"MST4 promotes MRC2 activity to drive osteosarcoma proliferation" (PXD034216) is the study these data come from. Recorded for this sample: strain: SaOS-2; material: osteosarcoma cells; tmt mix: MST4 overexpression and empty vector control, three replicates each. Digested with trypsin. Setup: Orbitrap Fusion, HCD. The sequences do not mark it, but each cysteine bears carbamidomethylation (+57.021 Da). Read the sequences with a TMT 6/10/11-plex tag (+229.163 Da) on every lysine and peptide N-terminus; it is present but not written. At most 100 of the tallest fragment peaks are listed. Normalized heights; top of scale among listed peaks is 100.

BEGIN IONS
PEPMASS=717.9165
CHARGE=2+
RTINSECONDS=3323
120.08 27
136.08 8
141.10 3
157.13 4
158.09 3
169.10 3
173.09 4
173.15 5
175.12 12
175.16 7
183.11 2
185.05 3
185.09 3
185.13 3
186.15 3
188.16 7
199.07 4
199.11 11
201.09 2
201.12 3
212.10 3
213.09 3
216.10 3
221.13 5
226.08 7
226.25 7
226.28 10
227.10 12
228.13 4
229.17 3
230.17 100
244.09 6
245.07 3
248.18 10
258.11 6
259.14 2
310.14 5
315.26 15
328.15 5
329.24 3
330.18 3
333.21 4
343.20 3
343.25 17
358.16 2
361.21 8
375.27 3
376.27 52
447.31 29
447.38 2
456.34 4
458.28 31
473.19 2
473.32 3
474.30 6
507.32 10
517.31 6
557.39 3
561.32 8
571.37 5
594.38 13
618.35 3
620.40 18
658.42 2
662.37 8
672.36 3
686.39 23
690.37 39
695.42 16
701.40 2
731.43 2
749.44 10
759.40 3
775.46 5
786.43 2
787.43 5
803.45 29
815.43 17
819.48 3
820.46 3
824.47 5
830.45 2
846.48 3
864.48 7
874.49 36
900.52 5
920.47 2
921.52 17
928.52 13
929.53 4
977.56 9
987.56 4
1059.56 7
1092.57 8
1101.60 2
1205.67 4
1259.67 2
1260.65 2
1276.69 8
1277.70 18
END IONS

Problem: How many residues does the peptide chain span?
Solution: Its length is 8 residues.

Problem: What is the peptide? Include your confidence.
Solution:
1. IDLDELMK, almost certain

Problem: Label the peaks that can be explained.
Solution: cleaved tag (230.17) | a1 (315.26) | b1 (343.25) | internal-LDE (358.16) | y1 (376.27) | b2 (458.28) | internal-DLDE (473.19) | y2 (507.32) | b3 (571.37) | y3 (620.40) | b4 (686.39) | y4-18 (731.43) | y4 (749.44) | a5 (787.43) | b5 (815.43) | a6 (900.52) | b6 (928.52) | b7 (1059.56) | y7 (1092.57)

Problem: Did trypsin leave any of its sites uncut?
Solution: Missed sites: 0.

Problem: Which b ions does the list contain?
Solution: b1, b2, b3, b4, b5, b6 and b7.

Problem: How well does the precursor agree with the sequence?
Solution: Error in ppm: -1.5 (calculated m/z 717.9176).